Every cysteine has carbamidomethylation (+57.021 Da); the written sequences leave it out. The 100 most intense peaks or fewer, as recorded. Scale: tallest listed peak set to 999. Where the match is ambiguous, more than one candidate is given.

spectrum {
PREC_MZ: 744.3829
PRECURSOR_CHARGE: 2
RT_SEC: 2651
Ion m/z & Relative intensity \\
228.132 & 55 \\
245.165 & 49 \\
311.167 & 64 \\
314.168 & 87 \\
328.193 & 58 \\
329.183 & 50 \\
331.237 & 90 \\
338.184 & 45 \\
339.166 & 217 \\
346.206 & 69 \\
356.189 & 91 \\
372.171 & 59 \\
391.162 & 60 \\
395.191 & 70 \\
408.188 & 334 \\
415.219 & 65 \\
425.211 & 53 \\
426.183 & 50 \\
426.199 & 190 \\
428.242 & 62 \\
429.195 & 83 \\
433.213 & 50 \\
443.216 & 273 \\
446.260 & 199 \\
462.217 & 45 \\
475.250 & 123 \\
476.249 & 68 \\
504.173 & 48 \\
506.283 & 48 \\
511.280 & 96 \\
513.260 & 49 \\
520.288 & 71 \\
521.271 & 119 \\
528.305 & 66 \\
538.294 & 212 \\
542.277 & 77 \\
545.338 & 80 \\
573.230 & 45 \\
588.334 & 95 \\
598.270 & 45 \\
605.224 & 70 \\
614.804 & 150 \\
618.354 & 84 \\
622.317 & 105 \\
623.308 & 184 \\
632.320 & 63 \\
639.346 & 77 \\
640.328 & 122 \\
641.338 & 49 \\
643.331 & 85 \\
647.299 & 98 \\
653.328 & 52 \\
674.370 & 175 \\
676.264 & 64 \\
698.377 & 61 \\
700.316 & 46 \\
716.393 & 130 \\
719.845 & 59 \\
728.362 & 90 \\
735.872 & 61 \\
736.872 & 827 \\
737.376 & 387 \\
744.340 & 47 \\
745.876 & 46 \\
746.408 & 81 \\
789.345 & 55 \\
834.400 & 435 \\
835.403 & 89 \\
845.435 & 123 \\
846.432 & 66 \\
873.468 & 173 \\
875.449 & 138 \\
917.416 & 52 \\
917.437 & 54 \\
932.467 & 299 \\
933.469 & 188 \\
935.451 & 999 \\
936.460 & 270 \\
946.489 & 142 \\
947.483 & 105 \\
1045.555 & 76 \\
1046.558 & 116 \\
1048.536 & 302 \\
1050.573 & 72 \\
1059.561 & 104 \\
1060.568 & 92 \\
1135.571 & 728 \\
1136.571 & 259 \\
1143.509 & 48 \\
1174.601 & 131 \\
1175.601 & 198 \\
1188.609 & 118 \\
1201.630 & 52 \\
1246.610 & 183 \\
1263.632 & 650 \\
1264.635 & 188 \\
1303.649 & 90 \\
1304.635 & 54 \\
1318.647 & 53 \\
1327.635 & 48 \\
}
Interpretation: ALEELSEQLEQAK
Confidence: near certain
Formula: C63H106N16O25
Precursor error: -0.2 ppm
Intensity explained: 17%
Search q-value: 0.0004
Specificity: one end was not made by the enzyme
Peaks accounted for:
- 314.168: b3
- 329.183: y3-NH3
- 346.206: y3
- 415.219: a4
- 443.216: b4
- 475.250: y4
- 476.249: y4 isotope
- 538.294: b5-H2O
- 588.334: y5
- 643.331: b6
- 698.377: y6-H2O
- 716.393: y6
- 735.872: p-NH3++
- 845.435: y7
- 846.432: y7 isotope
- 932.467: y8
- 933.469: y8 isotope
- 1045.555: y9
- 1174.601: y10
- 1303.649: y11

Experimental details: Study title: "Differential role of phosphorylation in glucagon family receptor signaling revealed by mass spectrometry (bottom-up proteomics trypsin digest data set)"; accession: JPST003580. Sample: Homo sapiens. The peptides come from proteins digested with trypsin.